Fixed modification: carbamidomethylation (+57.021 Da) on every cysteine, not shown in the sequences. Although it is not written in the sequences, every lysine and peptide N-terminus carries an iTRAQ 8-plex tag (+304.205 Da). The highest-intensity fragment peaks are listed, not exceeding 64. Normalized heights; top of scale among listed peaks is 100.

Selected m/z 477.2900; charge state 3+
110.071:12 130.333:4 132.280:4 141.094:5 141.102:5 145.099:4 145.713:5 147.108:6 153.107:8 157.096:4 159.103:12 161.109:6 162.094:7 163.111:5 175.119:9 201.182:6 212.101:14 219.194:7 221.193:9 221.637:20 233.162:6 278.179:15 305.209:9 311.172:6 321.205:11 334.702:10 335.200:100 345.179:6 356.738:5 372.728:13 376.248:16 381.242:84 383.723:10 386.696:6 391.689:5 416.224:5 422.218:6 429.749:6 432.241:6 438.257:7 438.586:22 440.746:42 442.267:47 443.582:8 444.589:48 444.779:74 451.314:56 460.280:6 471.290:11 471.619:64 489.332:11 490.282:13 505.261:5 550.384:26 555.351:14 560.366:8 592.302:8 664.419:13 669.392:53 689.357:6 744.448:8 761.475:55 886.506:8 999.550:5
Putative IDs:
1) HINPNVK, very likely
Modified residues: only the fixed ones
Precursor mass error: -12.6 ppm
Intensity explained: 63%
Bonds covered: 6 of 6
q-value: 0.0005
Order taken from the database: none
Identified fragments: 451.314 = y1, 550.384 = y2, 664.419 = y3, 761.475 = y4, 381.242 = y4^2, 442.267 = b1, 221.637 = b1^2, 555.351 = b2, 278.179 = b2^2, 669.392 = b3, 335.200 = b3^2, 383.723 = b4^2, 440.746 = b5^2, 490.282 = b6^2, 744.448 = y4-NH3, 372.728 = y4-NH3^2, 429.749 = y5-NH3^2, 471.290 = parent-H2O^3, 471.619 = parent-NH3^3, 212.101 = internal NP, 110.071 = H immonium, 305.209 = whole tag

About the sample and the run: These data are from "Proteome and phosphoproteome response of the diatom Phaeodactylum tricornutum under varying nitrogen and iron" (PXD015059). organism=Phaeodactylum tricornutum. Recorded for this sample: material: cells. The digestion used trypsin. Analysis was carried out on LTQ Orbitrap Velos.